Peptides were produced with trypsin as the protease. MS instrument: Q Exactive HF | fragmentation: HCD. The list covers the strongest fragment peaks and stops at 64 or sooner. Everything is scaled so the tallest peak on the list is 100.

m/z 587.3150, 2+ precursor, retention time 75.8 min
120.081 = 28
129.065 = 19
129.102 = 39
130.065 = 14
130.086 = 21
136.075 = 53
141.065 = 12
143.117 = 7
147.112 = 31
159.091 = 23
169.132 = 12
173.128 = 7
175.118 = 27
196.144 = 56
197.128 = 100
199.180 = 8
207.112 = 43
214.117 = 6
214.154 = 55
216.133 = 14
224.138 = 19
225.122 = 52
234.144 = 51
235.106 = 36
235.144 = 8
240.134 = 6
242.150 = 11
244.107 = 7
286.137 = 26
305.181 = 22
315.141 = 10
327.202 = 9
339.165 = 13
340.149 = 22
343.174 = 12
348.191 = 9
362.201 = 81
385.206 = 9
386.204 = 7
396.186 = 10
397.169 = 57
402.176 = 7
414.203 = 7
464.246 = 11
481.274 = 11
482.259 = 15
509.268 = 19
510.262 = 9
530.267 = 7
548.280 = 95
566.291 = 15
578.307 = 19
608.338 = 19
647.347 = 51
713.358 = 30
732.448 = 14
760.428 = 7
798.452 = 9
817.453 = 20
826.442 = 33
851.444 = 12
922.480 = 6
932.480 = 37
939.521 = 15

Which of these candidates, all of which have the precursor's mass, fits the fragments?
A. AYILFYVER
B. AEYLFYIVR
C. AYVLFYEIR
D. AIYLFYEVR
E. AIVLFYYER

A, i.e. AYILFYVER. Ion matches (b and y): 8 for A, 1 for B, 3 for C, 6 for D and 1 for E.

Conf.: high, 99%
Peaks accounted for: 175.118 = y1 +R, 566.291 = y4 +YVE, 713.358 = y5 +F, 826.442 = y6 +L, 939.521 = y7 +I, 235.106 = b2 +AY, 348.191 = b3 +I, 608.338 = b5 +LF, 386.204 = y3-NH3, 548.280 = y4-H2O, 207.112 = a2, 578.307 = precursor-H2O^2+, 120.081 = Imm-F, 136.075 = Imm-Y